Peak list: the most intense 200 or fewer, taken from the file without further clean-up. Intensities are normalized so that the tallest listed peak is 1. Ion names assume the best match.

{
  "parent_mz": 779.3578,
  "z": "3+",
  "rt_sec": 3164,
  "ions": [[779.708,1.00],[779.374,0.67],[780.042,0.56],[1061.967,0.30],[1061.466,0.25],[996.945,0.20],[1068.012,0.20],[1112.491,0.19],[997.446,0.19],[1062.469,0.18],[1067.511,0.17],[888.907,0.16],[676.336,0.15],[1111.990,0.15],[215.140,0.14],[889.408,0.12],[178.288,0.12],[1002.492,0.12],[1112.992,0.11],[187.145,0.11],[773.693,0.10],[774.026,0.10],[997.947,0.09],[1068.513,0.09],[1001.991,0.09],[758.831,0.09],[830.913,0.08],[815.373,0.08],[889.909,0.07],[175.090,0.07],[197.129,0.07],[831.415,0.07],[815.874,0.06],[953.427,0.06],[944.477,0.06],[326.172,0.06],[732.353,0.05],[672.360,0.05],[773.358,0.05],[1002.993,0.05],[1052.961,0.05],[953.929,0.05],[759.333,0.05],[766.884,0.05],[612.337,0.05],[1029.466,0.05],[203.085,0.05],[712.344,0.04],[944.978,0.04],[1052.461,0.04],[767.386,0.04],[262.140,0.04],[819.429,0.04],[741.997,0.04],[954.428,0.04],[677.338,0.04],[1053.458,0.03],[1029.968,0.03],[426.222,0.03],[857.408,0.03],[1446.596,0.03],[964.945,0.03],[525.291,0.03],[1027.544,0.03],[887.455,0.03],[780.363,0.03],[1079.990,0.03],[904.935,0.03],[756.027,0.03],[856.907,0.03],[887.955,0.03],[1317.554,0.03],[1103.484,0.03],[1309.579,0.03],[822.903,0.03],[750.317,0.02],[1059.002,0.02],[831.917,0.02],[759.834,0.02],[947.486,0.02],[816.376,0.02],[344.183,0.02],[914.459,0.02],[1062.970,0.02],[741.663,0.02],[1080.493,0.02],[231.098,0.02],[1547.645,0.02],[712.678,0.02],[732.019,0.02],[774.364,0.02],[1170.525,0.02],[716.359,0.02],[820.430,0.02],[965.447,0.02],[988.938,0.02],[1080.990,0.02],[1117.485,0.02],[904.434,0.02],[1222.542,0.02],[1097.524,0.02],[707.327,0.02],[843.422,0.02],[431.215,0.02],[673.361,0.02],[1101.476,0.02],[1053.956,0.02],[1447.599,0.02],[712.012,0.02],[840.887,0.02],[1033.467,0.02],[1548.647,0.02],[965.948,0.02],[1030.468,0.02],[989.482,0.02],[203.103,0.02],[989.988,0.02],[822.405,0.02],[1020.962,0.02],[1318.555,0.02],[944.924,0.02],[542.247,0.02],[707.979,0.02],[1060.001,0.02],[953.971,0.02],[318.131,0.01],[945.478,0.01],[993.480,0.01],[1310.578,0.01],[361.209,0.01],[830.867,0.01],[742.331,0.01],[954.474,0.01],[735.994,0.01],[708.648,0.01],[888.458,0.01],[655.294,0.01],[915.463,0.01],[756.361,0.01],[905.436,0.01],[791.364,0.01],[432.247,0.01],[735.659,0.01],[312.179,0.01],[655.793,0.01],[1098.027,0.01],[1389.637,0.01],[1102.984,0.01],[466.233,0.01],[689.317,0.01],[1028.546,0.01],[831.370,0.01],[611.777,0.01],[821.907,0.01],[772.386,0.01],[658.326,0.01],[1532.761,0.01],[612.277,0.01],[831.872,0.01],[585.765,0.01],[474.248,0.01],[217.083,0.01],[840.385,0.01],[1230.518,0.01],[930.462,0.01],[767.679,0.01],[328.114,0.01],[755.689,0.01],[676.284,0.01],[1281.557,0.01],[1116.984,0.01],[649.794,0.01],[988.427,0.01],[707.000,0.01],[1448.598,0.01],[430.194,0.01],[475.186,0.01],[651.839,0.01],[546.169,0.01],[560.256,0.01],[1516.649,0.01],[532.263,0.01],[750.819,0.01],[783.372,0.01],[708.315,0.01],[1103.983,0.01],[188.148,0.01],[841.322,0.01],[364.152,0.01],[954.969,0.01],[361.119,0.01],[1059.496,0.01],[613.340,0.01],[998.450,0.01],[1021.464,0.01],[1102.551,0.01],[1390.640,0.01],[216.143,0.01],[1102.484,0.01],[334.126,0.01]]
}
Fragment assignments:
  1061.967 y17(2+) 13C
  1061.466 y17(2+)
  996.945 y16(2+)
  1112.491 y18(2+) 13C
  997.446 y16(2+) 13C
  1062.469 y17(2+) 13C2
  888.907 y14(2+)
  676.336 y6
  1111.990 y18(2+)
  215.140 b2
  889.408 y14(2+) 13C
  1112.992 y18(2+) 13C2
  187.145 a2
  997.947 y16(2+) 13C2
  758.831 y12(2+)
  815.373 y13(2+)
  889.909 y14(2+) 13C2
  197.129 b2-H2O
  815.874 y13(2+) 13C
  953.427 y15(2+)
  326.172 b3-H2O
  773.358 b12(2+)
  1052.961 y17-H2O(2+) 13C
  953.929 y15(2+) 13C
  759.333 y12(2+) 13C
  612.337 y6-CH4SO
  1029.466 y17-CH4SO(2+)
  1052.461 y17-H2O(2+)
  262.140 y2
  741.997 y18(3+) 13C
  954.428 y15(2+) 13C2
  677.338 y6 13C
  1053.458 y17-H2O(2+) 13C2
  1029.968 y17-CH4SO(2+) 13C
  857.408 y14-CH4SO(2+) 13C
  964.945 y16-CH4SO(2+)
  1079.990 y18-CH4SO(2+)
  856.907 y14-CH4SO(2+)
  1103.484 y18-NH3(2+)
  750.317 y12-NH3(2+)
  759.834 y12(2+) 13C2
  816.376 y13(2+) 13C2
  344.183 b3
  1062.970 y17(2+) 13C3
  741.663 y18(3+)
  1080.493 y18-CH4SO(2+) 13C
  231.098 internal TE
  1170.525 y10
  965.447 y16-CH4SO(2+) 13C
  1080.990 y18-CH4SO(2+) 13C2
  707.327 b6
  431.215 b4
  1053.956 y17-H2O(2+) 13C3
  1033.467 y9
  965.948 y16-CH4SO(2+) 13C2
  1030.468 y17-CH4SO(2+) 13C2
  203.103 internal TE-CO
  944.924 y15-NH3(2+)
  542.247 b5-H2O
  707.979 y17(3+)
  318.131 internal TES
  361.209 y3
  830.867 b13(2+)
  742.331 y18(3+) 13C2
  708.648 y17(3+) 13C2
  791.364 y7
  432.247 y4
  689.317 b6-H2O
  831.370 b13(2+) 13C
  658.326 y6-H2O
  831.872 b13(2+) 13C2
  585.765 y10(2+)
  217.083 internal ES
  1281.557 y11-NH3
  649.794 y11(2+)
  988.427 b16(2+)
  560.256 b5
  1516.649 y12
  532.263 a5
  750.819 y12-NH3(2+) 13C
  783.372 y13-CH4SO(2+)
  708.315 y17(3+) 13C
  1103.983 y18-NH3(2+) 13C
  188.148 a2 13C
  364.152 internal SEF
  613.340 y6-CH4SO 13C
  998.450 y16(2+) 13C3
  216.143 b2 13C
Sequences that fit:
- ITESEFLW(+31.99)QHNQDPM(+15.99)AVDK - probable
Modified residues: dioxidation on W8 and oxidation on M15 | Mass error: +3.8 ppm | Cleavages seen: 15 of 18 | Species: Escherichia coli

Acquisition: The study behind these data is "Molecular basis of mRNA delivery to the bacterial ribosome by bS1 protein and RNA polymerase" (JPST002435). Sample origin: Escherichia coli. Sample conditions: fraction: peptide SEC fraction 9. Protein cleavage by trypsin. Tandem mass spectra were obtained on Orbitrap Fusion Lumos by means of HCD fragmentation.